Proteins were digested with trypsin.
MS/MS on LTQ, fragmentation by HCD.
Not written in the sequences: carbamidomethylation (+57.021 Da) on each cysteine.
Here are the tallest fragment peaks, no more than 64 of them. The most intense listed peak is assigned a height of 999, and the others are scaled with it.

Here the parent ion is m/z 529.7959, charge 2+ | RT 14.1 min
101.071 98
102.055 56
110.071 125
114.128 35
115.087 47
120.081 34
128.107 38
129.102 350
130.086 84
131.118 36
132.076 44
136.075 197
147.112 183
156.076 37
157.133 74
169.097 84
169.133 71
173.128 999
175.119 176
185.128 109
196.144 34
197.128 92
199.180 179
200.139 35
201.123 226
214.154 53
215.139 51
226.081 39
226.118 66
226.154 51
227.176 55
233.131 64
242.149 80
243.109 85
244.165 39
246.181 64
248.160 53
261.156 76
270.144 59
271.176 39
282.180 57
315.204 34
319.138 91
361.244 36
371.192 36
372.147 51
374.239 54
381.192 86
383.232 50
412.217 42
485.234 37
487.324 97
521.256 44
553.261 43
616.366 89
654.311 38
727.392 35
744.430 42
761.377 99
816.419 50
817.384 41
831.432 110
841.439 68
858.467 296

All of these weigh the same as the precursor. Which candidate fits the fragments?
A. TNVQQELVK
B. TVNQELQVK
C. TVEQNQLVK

Selected: B, TVNQELQVK.

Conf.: 99%
Fragment matches: 101.071 (imm(Q)), 102.055 (imm(E)), 129.102 (y1-18), 130.086 (y1-17), 147.112 (y1), 173.128 (a2), 201.123 (b2), 244.165 (y4^2+), 246.181 (y2), 371.192 (internal-QEL), 374.239 (y3), 485.234 (internal-NQEL), 487.324 (y4), 616.366 (y5), 727.392 (y6-17), 744.430 (y6), 841.439 (y7-17), 858.467 (y7)